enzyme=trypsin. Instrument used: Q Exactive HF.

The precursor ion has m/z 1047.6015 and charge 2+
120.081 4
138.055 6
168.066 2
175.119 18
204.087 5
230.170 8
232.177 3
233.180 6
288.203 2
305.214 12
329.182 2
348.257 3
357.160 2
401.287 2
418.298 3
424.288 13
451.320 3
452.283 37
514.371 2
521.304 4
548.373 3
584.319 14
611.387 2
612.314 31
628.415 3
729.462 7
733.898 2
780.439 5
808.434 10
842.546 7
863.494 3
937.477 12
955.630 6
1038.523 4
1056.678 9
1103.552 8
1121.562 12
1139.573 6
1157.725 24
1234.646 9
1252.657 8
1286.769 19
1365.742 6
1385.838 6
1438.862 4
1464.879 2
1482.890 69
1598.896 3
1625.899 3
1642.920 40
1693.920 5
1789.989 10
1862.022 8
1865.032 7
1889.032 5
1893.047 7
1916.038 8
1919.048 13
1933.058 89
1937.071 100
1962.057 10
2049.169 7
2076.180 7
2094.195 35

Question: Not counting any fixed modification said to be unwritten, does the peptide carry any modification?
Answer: Yes, a TMTpro tag on the N-terminus and carbamidomethylation on C2.

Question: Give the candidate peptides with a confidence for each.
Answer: (tmtpro)-FC(cam)PVETTLLTNILLR
Match confidence: secure, 99%
Next best: -

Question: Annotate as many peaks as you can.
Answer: immonium F = 120.081, y1 = 175.119, y2 = 288.203, cleaved tag = 305.214, LTN internal = 329.182, C(cam)PV internal = 357.160, y3 = 401.287, a1 = 424.288, b1 = 452.283, y4 = 514.371, a2 = 584.319, y5-NH3 = 611.387, b2 = 612.314, y5 = 628.415, y6 = 729.462, a4 = 780.439, b4 = 808.434, y7 = 842.546, b5 = 937.477, y8 = 955.630, b6 = 1038.523, y9 = 1056.678, b7-H2O = 1121.562, b7 = 1139.573, y10 = 1157.725, b8-H2O = 1234.646, b8 = 1252.657, y11 = 1286.769, b9 = 1365.742, y12 = 1385.838, y13-H2O = 1464.879, y13 = 1482.890, y14-NH3 = 1625.899, y14 = 1642.920, b12 = 1693.920, b13-NH3 = 1789.989, prec = 2094.195

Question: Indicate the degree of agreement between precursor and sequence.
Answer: The error is +0.2 ppm, given a calculated m/z of 1047.6012.

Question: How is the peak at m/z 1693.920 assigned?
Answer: The ion b12 accounts for m/z 1693.920: the first 12 residues (FCPVETTLLTNI), charge 1+.

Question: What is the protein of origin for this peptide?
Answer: Lipoyl amidotransferase LIPT1, mitochondrial (Lipt1, A0A8I5ZRJ8), residues 371 to 385.

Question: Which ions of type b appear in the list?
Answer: b1, b2, b4, b5, b6, b7, b8, b9 and b12.